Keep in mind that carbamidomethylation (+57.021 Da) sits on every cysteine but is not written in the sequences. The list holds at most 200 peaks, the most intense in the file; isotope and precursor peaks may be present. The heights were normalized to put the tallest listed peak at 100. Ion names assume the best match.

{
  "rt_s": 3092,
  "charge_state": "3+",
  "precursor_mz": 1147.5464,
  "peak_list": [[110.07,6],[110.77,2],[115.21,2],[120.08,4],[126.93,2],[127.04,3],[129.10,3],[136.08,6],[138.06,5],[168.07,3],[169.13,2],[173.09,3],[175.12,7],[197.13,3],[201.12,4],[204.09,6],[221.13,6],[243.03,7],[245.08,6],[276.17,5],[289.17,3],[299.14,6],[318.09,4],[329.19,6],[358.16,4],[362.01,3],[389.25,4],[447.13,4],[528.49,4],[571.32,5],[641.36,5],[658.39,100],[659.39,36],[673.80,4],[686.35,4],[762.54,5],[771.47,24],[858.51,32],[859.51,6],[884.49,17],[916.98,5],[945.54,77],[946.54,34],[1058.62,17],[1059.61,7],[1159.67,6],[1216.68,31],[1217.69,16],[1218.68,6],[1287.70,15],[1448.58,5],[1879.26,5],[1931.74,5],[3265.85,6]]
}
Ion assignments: imm. H 110.07; imm. F 120.08; TA internal 173.09; y1 175.12; LS internal 201.12; DE internal 245.08; y2 276.17; b3 318.09; DEL internal 358.16; y3 389.25; b4 447.13; y6-NH3 641.36; y6 658.39; y6+i 659.39; y7 771.47; y8 858.51; y8+i 859.51; y9 945.54; y9+i 946.54; y10 1058.62; y11 1159.67; y12 1216.68; y12+i 1217.69
Rank 1: SDDELLDDFFHDQSTATSQAGTLSSIPTALTR as its M+1 isotope
Conf.: 0.90
Modified residues: none
Theoretical neutral mass: 3438.6063 Da
Explained intensity: 73%
Bond coverage: 12 of 31
Protein: E3 ubiquitin-protein ligase HUWE1 (HUWE1, Q7Z6Z7)
Protein positions: 2619-2650

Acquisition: The sample under study is from Homo sapiens. Proteolytic enzyme: trypsin. Fragmentation was done with HCD.